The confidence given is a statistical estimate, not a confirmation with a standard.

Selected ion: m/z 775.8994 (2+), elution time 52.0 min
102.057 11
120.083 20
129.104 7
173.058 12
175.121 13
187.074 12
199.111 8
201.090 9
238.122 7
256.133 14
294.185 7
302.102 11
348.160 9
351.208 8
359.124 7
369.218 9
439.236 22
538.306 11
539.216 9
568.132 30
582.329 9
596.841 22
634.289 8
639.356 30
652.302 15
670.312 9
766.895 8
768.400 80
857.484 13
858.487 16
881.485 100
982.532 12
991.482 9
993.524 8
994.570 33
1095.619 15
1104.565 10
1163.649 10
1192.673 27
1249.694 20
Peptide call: DGEGPTLIETVTYR
Probability correct: 0.99
Molecular formula: C67H107N17O25 | Calculated mass: 1549.7624 Da | Error: +14.1 ppm | Share of listed intensity explained: 73% | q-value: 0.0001 | Residues whose order the peaks leave open: D1-G2, T12-Y13
Ions assigned:
y7+	881.485
y6+	768.400
y8+	994.570
y5+	639.356
y10+	1192.673
y10++	596.841
y3+	439.236
y11+	1249.694
y9+	1095.619
b7-H2O+	652.302
int(GPT)	256.133
y1+	175.121
b2+	173.058
int(GE)	187.074
Imm-E	102.057
y4+	538.306
b3+	302.102
b6-H2O+	539.216
int(GPTL)	369.218
b7+	670.312
int(PT)	199.111
prec-H2O++	766.895
int(GPT-H2O)	238.122
b4+	359.124

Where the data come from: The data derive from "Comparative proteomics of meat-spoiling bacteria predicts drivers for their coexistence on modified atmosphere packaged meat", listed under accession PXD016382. Experimental condition: material: bacterial cells; medium: meat simulation medium; time: exponential growth phase. Enzyme used for proteolysis: trypsin. Data were collected with HCD fragmentation on Q Exactive HF-X.